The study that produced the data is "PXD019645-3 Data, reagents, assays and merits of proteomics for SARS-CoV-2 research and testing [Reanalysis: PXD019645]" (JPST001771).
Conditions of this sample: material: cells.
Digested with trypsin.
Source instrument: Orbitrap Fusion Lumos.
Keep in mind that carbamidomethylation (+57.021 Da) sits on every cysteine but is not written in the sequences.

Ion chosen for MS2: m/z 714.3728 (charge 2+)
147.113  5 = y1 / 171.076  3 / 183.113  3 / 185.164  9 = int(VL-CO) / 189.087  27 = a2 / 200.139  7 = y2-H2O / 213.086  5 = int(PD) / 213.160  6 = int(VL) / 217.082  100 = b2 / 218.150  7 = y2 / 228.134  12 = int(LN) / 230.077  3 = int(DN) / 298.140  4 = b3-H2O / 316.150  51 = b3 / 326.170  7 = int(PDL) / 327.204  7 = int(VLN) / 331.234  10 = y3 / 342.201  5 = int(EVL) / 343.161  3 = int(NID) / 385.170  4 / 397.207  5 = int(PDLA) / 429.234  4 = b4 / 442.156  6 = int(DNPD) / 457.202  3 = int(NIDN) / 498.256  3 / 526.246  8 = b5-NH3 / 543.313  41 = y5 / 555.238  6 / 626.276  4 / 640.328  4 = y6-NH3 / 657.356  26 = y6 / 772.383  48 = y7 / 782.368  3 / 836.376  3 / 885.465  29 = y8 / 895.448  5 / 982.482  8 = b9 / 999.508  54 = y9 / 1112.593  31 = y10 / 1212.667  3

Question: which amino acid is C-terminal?
Lysine [K].

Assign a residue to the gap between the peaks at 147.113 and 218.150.
The step is 71.037; alanine (A) has residue mass 71.037 and matches it.

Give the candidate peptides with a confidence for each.
SEVLNIDNPDLAK, 99%

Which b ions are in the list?
b2, b3, b4 and b9.

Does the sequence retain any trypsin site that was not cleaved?
No.

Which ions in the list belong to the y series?
y1, y2, y3, y5, y6, y7, y8, y9 and y10.